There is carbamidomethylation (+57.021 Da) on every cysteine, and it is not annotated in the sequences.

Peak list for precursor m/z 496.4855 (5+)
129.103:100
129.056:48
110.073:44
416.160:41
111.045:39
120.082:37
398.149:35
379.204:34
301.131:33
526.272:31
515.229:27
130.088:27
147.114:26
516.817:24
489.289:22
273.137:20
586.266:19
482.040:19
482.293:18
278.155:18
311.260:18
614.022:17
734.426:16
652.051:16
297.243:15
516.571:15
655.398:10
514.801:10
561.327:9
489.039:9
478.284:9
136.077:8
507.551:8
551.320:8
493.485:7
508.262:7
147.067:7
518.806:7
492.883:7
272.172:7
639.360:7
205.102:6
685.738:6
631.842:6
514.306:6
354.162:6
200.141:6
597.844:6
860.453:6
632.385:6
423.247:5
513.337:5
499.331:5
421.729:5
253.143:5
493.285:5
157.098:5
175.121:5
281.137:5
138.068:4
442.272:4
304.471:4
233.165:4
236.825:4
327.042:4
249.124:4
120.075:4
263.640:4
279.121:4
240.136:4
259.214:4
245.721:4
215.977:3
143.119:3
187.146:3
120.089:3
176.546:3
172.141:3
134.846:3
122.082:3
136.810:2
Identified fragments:
  110.073 immonium H
  120.082 immonium F
  129.103 y1-H2O
  130.088 y1-NH3
  136.077 immonium Y
  147.114 y1
  200.141 internal-AK
  249.124 internal-FT
  263.640 y4++
  273.137 a2
  278.155 y2
  301.131 b2
  379.204 y3
  398.149 b3-H2O
  416.160 b3
  421.729 b7++
  492.883 parent-H2O^5
  499.331 internal-KLKE
  508.262 y4-H2O
  515.229 b4
  526.272 y4
  586.266 b5
  597.844 b10-H2O++
  614.022 b15+++
  639.360 y5
  655.398 y16+++
  734.426 b18+++
Top hit: HYDVAKKLKELKKEELFTMK
Assignment confidence: confident
Modified residues: none | Calculated mass: 2477.3716 Da | Backbone bonds with an ion: 10 of 19 | Source protein: PDZ domain-containing protein GIPC2 (GIPC2, Q8TF65) | Position in protein: 175-194 | Protein's organism: Homo sapiens | Neutral mass: 2477.391 Da | Order not fixed by the main ion series: H1-Y2, L8-E15

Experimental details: The biological source of the sample is Homo sapiens. enzyme=trypsin. Fragmentation was carried out by HCD.